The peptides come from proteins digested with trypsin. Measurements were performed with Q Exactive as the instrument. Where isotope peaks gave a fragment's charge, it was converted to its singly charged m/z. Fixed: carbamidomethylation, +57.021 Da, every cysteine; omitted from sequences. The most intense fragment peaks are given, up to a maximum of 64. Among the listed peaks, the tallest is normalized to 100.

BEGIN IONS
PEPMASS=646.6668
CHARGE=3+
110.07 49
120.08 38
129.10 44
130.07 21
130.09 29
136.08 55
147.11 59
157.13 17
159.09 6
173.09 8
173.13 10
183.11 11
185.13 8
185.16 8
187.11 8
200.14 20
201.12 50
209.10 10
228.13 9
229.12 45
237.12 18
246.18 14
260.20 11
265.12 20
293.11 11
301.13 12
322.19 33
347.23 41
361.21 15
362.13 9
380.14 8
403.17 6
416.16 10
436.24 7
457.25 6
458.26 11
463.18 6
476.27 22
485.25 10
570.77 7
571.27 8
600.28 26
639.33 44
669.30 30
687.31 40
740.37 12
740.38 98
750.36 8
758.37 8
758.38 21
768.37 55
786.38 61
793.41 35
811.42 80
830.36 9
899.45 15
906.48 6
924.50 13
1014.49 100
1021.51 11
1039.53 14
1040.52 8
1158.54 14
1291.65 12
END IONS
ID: LAHYDSVLDLATYESLK [secure]
Chemical formula: C88H136N20O29; Monoisotopic mass: 1936.9782 Da; Cleavages seen: 15 of 16; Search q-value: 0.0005; Precursor neutral mass: 1936.979 Da
Peak identities: 110.07 Imm-H; 129.10 y1-H2O; 130.09 y1-NH3; 136.08 Imm-Y; 147.11 y1; 157.13 a2; 173.09 internal-AT; 173.13 internal-SL-CO; 183.11 internal-SL-H2O; 185.13 b2; 187.11 internal-SV; 201.12 internal-SL; 209.10 internal-AH; 229.12 internal-LD; 237.12 internal-TY-CO; 260.20 y2; 265.12 internal-TY; 293.11 internal-YE; 301.13 internal-HY; 322.19 b3; 347.23 y3; 362.13 internal-YES-H2O; 380.14 internal-YES; 416.16 internal-HYD; 457.25 a4; 458.26 y4-H2O; 476.27 y4; 485.25 b4; 600.28 b5; 639.33 y5; 669.30 b6-H2O; 687.31 b6; 740.38 y6; 758.38 a7; 768.37 b7-H2O; 786.38 b7; 793.41 y7-H2O; 811.42 y7; 899.45 b8; 924.50 y8; 1014.49 b9; 1039.53 y9